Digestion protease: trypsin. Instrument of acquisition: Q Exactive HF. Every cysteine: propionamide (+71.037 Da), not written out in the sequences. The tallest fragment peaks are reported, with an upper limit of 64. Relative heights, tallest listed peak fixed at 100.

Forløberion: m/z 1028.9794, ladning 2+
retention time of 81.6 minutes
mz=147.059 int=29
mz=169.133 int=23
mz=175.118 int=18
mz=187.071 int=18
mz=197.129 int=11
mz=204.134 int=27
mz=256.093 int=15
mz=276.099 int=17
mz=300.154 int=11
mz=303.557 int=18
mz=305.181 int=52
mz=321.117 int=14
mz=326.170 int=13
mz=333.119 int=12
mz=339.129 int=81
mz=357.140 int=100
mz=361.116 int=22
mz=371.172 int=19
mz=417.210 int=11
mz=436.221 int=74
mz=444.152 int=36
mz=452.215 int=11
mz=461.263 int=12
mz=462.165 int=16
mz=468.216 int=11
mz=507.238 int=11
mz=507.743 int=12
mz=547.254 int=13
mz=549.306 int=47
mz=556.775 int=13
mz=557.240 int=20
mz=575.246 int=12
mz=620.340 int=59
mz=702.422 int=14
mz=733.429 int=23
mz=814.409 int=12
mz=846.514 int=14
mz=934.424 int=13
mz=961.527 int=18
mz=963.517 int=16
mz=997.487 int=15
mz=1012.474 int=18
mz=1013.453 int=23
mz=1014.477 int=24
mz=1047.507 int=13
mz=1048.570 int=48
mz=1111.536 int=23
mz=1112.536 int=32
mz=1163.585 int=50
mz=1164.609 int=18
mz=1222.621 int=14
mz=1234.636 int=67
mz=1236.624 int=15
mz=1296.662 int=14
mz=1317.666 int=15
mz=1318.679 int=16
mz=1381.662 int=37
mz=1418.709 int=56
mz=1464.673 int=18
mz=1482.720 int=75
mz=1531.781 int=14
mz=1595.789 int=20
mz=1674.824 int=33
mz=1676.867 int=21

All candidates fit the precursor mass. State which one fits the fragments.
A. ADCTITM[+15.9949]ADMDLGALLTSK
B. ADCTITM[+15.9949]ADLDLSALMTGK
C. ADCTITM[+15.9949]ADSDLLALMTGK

C (ADCTITM[+15.9949]ADSDLLALMTGK).

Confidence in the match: 0.99
Fragment assignments: 1482.72 (y14); 436.22 (y4); 1234.64 (y12); 620.34 (y6); 1418.71 (y14-CH4SO); 305.18 (y3); 1163.59 (y11); 1048.57 (y10); 549.31 (y5); 1381.66 (y13); 444.15 (b4-H2O); 204.13 (y2); 733.43 (y7); 361.12 (b3); 557.24 (b5-H2O); 1595.79 (y15); 961.53 (y9); 187.07 (b2); 276.10 (int. CT); 462.17 (b4); 1318.68 (y13-CH4SO M+1); 1317.67 (y13-CH4SO); 846.51 (y8); 547.25 (a5); 575.25 (b5); 333.12 (a3)